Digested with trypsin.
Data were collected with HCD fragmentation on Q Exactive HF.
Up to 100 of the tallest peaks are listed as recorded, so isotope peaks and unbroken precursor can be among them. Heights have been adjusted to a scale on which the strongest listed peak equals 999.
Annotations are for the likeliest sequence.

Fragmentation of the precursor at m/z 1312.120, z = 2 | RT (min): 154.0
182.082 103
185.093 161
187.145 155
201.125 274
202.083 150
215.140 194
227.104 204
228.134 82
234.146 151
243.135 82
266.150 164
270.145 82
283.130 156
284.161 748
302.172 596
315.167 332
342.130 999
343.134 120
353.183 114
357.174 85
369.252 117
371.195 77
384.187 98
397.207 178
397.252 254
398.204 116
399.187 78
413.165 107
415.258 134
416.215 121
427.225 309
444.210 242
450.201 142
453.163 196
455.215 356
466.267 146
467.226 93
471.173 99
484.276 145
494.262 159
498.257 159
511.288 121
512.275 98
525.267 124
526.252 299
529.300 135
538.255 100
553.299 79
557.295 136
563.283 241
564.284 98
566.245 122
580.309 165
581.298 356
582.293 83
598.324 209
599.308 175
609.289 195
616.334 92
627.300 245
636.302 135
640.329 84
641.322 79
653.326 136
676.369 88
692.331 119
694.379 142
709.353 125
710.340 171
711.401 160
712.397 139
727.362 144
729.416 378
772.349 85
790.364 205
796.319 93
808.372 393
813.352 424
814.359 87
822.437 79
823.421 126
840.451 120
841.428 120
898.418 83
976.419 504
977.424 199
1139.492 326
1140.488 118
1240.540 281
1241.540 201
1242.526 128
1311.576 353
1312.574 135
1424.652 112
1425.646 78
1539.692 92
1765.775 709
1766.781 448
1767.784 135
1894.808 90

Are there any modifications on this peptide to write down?
Yes, list carbamidomethylation on C17.

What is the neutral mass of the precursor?
2622.225 Da, calculated as (m/z − 1.00728) × 2.

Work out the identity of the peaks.
y2 234.146
y3 397.207
y4 525.267
y5 653.326
y6 813.352
y7 976.419
y8 1139.492
y9 1240.540
y11 1424.652
y12 1539.692
y14 1765.775
y15 1894.808
b2 201.125
b3 302.172
b4 415.258
b6 616.334
b7 729.416
y5-NH3 636.302
y6-NH3 796.319
b3-H2O 284.161
b4-H2O 397.252
b5-H2O 484.276
b6-H2O 598.324
b6-NH3 599.308
b7-H2O 711.401
b8-H2O 840.451
b8-NH3 841.428
int. LT-CO 187.145
int. SN 202.083
int. LT 215.140
int. EP 227.104
int. NL 228.134
int. LE 243.135
int. ISN 315.167
int. PED 342.130
int. TISN 416.215
int. SNLE 444.210
int. PEDI 455.215
int. EPED 471.173
int. PEDIA 526.252
int. PEDIAT 627.300
int. PED 13C 343.134
y6 13C 814.359
y7 13C 977.424
y8 13C 1140.488
y9 13C 1241.540
y11 13C 1425.646
y14 13C 1766.781
y14 13C2 1767.784

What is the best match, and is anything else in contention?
{"SLTISNLEPEDIATYYC(+57.02)QQYSK": "99%"}

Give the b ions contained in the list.
b2, b3, b4, b6 and b7.

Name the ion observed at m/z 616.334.
Peak m/z 616.334 -> b6: the first 6 residues (SLTISN), charge 1+.